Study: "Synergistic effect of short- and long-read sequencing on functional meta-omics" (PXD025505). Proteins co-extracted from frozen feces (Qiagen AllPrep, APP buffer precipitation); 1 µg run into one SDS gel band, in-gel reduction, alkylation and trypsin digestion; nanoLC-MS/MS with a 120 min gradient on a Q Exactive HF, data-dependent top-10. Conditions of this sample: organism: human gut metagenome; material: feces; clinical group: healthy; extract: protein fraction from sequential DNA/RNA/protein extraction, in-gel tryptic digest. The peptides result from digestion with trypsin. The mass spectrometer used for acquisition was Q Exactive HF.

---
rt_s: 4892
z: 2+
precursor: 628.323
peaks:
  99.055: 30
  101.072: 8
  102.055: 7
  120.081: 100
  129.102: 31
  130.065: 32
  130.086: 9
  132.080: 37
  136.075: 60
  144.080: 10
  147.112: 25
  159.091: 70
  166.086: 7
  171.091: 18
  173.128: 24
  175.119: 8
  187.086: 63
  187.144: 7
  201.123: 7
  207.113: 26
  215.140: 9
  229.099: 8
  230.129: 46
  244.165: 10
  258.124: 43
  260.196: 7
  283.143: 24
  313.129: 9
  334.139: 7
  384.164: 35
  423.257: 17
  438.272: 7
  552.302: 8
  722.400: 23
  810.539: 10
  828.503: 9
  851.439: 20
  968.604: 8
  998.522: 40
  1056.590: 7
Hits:
1) AWFEGIEYLK	0.99
Intensity explained: 55%
Backbone bonds with an ion: 7 of 9
Order not fixed by the main ion series: A1-W2, G5-I6
Peak labels:
120.081 F immonium
159.091 W immonium
136.075 Y immonium
230.129 a2
258.124 b2
998.522 y8
129.102 y1-H2O
147.112 y1
722.400 y6
851.439 y7
423.257 y3
130.086 y1-NH3
552.302 y4
334.139 int FEG
260.196 y2
102.055 E immonium